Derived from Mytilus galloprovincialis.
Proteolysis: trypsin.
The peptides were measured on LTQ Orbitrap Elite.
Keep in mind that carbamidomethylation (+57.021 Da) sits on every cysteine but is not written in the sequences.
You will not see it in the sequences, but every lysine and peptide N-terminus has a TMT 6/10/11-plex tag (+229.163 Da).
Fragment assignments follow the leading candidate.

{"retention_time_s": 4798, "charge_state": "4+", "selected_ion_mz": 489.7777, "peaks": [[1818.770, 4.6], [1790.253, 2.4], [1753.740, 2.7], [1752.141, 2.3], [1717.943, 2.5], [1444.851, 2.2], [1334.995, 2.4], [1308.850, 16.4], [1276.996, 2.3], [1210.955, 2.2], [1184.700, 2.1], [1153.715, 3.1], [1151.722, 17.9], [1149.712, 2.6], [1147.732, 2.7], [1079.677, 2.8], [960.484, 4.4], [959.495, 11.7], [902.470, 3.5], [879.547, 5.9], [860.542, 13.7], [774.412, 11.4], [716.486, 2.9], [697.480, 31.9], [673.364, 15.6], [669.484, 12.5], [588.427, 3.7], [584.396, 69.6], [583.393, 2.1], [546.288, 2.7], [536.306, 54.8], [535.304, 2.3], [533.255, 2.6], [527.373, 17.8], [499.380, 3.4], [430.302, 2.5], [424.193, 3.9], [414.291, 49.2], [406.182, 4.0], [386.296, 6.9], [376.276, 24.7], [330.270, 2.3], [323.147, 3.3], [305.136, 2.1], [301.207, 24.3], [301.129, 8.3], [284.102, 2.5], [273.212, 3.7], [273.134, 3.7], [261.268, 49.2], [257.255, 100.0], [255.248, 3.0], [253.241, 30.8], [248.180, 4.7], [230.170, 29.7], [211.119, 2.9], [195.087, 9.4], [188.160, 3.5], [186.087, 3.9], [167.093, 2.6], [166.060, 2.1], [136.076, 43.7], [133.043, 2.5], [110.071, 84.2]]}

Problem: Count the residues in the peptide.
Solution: Residue count: 13.

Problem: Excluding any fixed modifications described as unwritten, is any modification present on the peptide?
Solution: Negative.

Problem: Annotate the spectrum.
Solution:
m/z 376.276: y(1)
m/z 536.306: y(2)
m/z 673.364: y(3)
m/z 774.412: y(4)
m/z 902.470: y(5)
m/z 959.495: y(6)
m/z 301.207: b(1)
m/z 414.291: b(2)
m/z 527.373: b(3)
m/z 584.396: b(4)
m/z 697.480: b(5)
m/z 860.542: b(6)
m/z 273.212: a(1)
m/z 386.296: a(2)
m/z 499.380: a(3)
m/z 669.484: a(5)
m/z 167.093: int. HG-CO
m/z 186.087: int. GQ
m/z 195.087: int. HG
m/z 273.134: int. YH-CO
m/z 301.129: int. YH
m/z 323.147: int. HGQ
m/z 424.193: int. HGQT
m/z 110.071: imm. H
m/z 133.043: imm. C(cam)
m/z 136.076: imm. Y
m/z 230.170: cleaved tag

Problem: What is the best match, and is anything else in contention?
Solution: ALIGLYHGQTHCK, near certain

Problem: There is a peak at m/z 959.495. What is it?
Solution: The peak at m/z 959.495 belongs to y(6), i.e. the last 6 residues (GQTHCK), charge 1+.

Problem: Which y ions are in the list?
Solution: y1, y2, y3, y4, y5 and y6.